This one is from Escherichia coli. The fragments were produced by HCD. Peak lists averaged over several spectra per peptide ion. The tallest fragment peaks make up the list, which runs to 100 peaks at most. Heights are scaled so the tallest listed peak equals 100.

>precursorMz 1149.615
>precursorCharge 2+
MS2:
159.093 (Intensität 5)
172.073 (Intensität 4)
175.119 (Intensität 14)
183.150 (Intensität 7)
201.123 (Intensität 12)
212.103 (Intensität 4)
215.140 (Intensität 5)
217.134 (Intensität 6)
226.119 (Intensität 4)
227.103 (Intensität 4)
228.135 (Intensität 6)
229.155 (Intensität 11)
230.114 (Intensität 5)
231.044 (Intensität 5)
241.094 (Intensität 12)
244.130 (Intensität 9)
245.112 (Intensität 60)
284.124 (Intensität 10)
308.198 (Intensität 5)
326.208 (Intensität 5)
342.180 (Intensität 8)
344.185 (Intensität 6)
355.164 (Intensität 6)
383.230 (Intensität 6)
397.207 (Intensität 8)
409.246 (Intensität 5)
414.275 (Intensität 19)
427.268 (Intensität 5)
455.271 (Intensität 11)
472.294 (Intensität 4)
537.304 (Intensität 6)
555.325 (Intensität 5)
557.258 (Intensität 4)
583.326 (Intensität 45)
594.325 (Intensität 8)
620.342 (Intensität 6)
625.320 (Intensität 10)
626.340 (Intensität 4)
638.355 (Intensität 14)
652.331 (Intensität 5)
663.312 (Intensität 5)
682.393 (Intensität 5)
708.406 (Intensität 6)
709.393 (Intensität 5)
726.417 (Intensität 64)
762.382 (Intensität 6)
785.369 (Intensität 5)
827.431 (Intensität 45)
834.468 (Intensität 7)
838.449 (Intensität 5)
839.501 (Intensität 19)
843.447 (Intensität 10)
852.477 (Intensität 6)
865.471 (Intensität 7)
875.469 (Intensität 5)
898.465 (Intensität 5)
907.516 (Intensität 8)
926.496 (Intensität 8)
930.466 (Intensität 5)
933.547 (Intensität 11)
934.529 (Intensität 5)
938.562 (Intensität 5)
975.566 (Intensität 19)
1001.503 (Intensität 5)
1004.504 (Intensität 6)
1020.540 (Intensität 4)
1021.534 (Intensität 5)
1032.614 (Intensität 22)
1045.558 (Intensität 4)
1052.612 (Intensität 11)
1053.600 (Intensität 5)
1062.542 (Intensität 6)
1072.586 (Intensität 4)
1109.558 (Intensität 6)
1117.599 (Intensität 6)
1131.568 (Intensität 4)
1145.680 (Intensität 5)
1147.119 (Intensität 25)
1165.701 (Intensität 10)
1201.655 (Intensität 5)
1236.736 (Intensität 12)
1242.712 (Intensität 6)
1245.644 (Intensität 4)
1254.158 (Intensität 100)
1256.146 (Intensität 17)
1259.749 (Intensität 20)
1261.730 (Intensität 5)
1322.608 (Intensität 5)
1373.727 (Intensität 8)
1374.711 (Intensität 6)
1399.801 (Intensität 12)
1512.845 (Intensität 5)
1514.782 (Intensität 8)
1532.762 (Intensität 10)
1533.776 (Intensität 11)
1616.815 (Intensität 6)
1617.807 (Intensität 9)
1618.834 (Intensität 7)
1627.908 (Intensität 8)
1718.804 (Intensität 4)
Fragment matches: 414.275: y4, 726.417: y7, 839.501: y8, 938.562: y9, 1053.600: y10, 785.369: b8, 898.465: b9, 1245.644: b12, 708.406: y7-H2O, 709.393: y7-NH3, 652.331: b7-H2O, 201.123: a2
Possible peptides: {"DIGLDGVDLYALN(+0.98)VLPNTPLGK": "fairly high, 90%"}
Formula: C104H168N24O34
Theoretical neutral mass: 2297.2155 Da
Matched intensity: 15%
Cleavages seen: 7 of 21